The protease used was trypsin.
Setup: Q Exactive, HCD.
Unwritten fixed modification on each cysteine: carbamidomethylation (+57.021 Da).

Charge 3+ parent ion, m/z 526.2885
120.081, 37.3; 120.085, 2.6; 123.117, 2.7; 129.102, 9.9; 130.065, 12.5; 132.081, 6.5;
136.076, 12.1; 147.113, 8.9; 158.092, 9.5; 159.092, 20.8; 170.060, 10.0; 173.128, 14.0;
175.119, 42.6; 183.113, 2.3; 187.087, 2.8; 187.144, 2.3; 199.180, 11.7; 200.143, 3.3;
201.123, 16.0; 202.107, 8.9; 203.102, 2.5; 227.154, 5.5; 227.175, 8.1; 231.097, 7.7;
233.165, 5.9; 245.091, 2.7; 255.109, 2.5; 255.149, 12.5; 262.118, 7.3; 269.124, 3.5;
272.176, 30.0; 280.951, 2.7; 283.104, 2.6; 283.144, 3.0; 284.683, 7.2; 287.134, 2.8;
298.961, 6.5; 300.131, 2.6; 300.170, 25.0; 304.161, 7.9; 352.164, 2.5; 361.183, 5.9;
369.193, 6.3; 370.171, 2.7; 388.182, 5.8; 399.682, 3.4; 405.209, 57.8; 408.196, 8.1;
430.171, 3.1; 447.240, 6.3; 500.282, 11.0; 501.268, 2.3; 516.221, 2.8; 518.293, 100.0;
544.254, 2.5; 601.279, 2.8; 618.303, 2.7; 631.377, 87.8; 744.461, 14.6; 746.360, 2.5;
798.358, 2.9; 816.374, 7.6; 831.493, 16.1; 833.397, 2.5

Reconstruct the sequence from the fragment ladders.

The precursor, m/z 526.2885 with charge state 3+, has neutral mass 1575.844 Da.

From a start of water plus a proton (19.018), the y ions read from the C-terminal end:
y1 175.119: +156.101 = R
y2 304.161: +129.042 = E
y3 405.209: +101.048 = T
y4 518.293: +113.084 = L/I
y5 631.377: +113.084 = L/I
y6 744.461: +113.084 = L/I
y7 831.493: +87.032 = S
Whole peptide (MH+) minus the last y ion: 745.36 = a stretch of undetermined residues

With a proton (1.007) as the starting point, the b ladder from the N-terminus reads:
b2 300.170: +299.163 = a gap that fits L/I + W (order open)
b3 447.240: +147.070 = F
b5 618.303: +171.063 = a gap that fits G + N (order open)
b6 746.360: +128.057 = Q
b7 833.397: +87.037 = S

Combined: [299.163]F[171.063]QSLLLTER. These steps give only the mass of each gap. Leu and Ile weigh the same, so both are written L.

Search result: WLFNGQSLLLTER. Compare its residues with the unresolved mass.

The gap of 299.163 is WL, calculated 299.163.
The gap of 171.063 is NG, calculated 171.064.
The whole peptide comes to 1575.841 Da, against 1575.844 measured.

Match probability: 0.99
Peak labels: Imm-F = 120.081; y1-NH3 = 158.092; Imm-W = 159.092; internal SL-CO = 173.128; y1 = 175.119; internal SL-H2O = 183.113; internal LL-CO = 199.180; internal SL = 201.123; internal TE-CO = 203.102; internal LL = 227.175; internal TE = 231.097; internal FN = 262.118; a2 = 272.176; y2-NH3 = 287.134; internal NGQ = 300.131; b2 = 300.170; y2 = 304.161; y3-NH3 = 388.182; y3 = 405.209; b3 = 447.240; y4-H2O = 500.282; y4-NH3 = 501.268; y4 = 518.293; b4-NH3 = 544.254; b5-NH3 = 601.279; b5 = 618.303; y5 = 631.377; y6 = 744.461; b6 = 746.360; b7-NH3 = 816.374; y7 = 831.493; b7 = 833.397